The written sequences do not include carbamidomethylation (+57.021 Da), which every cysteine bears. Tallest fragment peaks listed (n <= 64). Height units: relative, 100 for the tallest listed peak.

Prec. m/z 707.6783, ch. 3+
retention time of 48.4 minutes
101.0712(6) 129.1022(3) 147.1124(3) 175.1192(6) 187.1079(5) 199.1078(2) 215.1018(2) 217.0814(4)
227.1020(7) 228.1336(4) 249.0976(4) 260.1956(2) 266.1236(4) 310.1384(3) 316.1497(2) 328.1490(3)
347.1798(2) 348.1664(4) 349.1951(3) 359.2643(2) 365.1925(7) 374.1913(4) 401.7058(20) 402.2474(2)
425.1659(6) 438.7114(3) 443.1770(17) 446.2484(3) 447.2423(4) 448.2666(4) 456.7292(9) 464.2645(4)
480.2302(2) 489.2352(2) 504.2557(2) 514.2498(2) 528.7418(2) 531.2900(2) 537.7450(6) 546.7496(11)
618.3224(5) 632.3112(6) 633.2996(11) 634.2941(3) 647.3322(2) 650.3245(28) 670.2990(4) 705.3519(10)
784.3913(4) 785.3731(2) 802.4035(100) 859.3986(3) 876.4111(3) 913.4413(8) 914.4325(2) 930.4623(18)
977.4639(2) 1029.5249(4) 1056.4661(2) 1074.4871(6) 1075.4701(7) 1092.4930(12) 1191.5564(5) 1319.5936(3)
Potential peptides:
- QHVVGEPETDVQPSSENLR (confident)
Modified residues: none; Calculated mass: 2120.0134 Da; Error: -0.2 ppm; Cleavages seen: 15 of 18; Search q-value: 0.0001; From protein: Uncharacterized protein (AXG93_625s1080, A0A176VC84); Measured neutral mass: 2120.013 Da
Fragment matches:
101.0712  a1
175.1192  y1
187.1079  int. DV-CO
199.1078  int. EP-CO
215.1018  int. DV
217.0814  int. TD
227.1020  int. EP
228.1336  int. VQ
249.0976  b2-NH3
266.1236  b2
310.1384  int. PET-H2O
316.1497  int. TDV
328.1490  int. PET
347.1798  b3-H2O
348.1664  b3-NH3
365.1925  b3
374.1913  b7²⁺
401.7058  y7²⁺
402.2474  y3
438.7114  b8²⁺
443.1770  int. PETD
446.2484  b4-H2O
447.2423  b4-NH3
456.7292  y8-H2O²⁺
464.2645  b4
480.2302  b9-H2O²⁺
489.2352  b9²⁺
504.2557  b5-NH3
531.2900  y4
537.7450  b10-H2O²⁺
546.7496  b10²⁺
618.3224  y5
632.3112  b6-H2O
633.2996  b6-NH3
650.3245  b6
670.2990  int. PETDVQ
705.3519  y6
784.3913  y7-H2O
785.3731  y7-NH3
802.4035  y7
859.3986  b8-NH3
876.4111  b8
913.4413  y8-NH3
930.4623  y8
977.4639  b9
1029.5249  y9
1074.4871  b10-H2O
1075.4701  b10-NH3
1092.4930  b10
1191.5564  b11

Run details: Sample organism: Marchantia polymorpha. The digestion used trypsin. MS instrument: Q Exactive Plus | fragmentation: HCD.